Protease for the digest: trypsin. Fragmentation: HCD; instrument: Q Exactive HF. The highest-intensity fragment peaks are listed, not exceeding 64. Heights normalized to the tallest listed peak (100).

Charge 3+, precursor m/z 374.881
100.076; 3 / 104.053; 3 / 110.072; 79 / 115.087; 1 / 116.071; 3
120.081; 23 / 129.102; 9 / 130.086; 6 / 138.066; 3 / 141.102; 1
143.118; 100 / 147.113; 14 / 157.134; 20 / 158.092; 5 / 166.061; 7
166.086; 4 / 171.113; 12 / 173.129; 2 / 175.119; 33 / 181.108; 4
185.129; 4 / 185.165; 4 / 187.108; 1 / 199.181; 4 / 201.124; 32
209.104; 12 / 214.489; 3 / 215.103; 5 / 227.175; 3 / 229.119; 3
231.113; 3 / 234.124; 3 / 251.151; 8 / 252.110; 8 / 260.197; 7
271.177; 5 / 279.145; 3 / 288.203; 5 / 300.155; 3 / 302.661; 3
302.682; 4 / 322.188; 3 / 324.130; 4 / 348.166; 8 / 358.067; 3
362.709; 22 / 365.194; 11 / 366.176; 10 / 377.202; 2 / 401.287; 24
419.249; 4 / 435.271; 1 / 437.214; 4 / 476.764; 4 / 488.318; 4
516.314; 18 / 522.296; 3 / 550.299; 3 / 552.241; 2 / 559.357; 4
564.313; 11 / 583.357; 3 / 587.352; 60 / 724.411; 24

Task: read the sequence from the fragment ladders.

The precursor, m/z 374.881 with charge state 3+, has neutral mass 1121.621 Da.

y ions in order from the C-terminus, measured from water plus a proton (19.018):
y1 175.119: +156.101 = R
y2 288.203: +113.084 = L/I
y3 401.287: +113.084 = L/I
y4 516.314: +115.027 = D
y5 587.352: +71.038 = A
y6 724.411: +137.059 = H
Taking the last y ion from MH+ leaves 398.22 = residues not identified by this step

Putting the steps together: {398.22}HADLLR. This is not a full sequence. L = Leu or Ile.

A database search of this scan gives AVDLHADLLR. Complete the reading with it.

AVDL weighs 398.217, for the gap of 398.22.
Total: 1121.619 Da calculated, 1121.621 Da from the precursor.

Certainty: confident
Assigned peaks:
- y1+, 175.119
- y2+, 288.203
- y3+, 401.287
- y4+, 516.314
- y5+, 587.352
- y6+, 724.411
- y6++, 362.709
- y7++, 419.249
- y8++, 476.764
- b2+, 171.113
- y1-NH3+, 158.092
- y2-NH3+, 271.177
- a2+, 143.118
- internal HA-CO, 181.108
- internal VD-CO, 187.108
- internal LL-CO, 199.181
- internal DL-CO, 201.124
- internal HA, 209.104
- internal VD, 215.103
- internal LL, 227.175
- internal DL, 229.119
- internal LH, 251.151
- internal ADL, 300.155
- internal LHA, 322.188
- internal HAD, 324.130
- internal DLH, 366.176
- internal DLHA, 437.214
- Imm-H, 110.072